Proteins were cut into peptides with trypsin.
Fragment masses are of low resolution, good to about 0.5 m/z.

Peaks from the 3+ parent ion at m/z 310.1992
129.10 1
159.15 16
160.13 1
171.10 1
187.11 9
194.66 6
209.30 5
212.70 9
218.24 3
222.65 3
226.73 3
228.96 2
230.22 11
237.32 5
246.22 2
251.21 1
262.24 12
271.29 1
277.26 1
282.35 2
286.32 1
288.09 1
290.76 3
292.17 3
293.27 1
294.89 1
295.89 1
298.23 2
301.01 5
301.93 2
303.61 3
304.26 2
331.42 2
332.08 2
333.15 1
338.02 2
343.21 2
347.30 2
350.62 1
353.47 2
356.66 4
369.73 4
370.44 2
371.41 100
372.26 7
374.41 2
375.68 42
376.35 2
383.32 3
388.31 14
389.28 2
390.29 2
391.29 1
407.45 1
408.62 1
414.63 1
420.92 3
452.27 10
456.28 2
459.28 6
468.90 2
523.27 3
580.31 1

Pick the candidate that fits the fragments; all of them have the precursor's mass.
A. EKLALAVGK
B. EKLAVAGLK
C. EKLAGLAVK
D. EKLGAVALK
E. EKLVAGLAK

E, that is, EKLVAGLAK. Matching the b and y ions to the spectrum gives 5 for A, 7 for B, 5 for C, 5 for D and 11 for E.

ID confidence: confident
Peak annotations:
194.66  y4²⁺
218.24  y2
230.22  y5²⁺ or a2
262.24  b5-H2O²⁺
331.42  y3
343.21  a3
371.41  b3
372.26  b3 iso1
388.31  y4
389.28  y4 iso1
452.27  b4-H2O
459.28  y5